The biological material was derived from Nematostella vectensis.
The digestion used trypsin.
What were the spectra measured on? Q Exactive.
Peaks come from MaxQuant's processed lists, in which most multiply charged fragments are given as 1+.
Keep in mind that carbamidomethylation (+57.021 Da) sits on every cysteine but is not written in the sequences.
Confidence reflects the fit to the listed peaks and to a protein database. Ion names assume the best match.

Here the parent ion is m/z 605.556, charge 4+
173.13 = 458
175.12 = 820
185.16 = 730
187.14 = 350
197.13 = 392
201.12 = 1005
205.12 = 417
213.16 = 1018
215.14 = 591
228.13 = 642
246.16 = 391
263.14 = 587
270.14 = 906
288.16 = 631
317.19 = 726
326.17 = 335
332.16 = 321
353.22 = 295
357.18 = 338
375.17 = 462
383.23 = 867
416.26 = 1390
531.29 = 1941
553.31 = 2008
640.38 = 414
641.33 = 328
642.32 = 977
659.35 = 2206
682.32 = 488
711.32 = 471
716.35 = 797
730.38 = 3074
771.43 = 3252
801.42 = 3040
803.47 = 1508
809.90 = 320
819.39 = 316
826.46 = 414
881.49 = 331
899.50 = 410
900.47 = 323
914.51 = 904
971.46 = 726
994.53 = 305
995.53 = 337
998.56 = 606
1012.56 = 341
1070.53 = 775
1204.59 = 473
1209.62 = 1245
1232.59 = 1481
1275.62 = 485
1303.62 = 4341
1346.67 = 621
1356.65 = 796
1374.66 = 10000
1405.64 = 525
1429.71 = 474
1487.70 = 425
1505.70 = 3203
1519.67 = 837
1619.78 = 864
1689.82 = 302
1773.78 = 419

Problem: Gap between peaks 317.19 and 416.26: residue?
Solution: The distance between the peaks is 99.07, which fits the residue mass of valine (V), 99.07.

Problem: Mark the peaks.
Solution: 175.12 y1; 246.16 y2; 317.19 y3; 416.26 y4; 531.29 y5; 659.35 y6; 730.38 y7; 801.42 y8; 914.51 y9; 357.18 b10 3+; 1232.59 b11; 1303.62 b12; 1374.66 b13; 1505.70 b14; 809.90 b15 2+; 1689.82 b16; 641.33 y6-H2O; 642.32 y6-NH3; 553.31 b5-NH3; 1356.65 b13-H2O; 1487.70 b14-H2O; 1204.59 a11; 1346.67 a13; 332.16 internal PYA

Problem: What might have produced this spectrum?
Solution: VKADRDEASPYAAMLAAQDVAAR
Confidence in the match: 0.99

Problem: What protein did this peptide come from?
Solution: 40S ribosomal protein S14 (NEMVEDRAFT_v1g165664, A7S2J5), residues 64 to 86.

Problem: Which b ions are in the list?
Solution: b10, b11, b12, b13, b14, b15 and b16.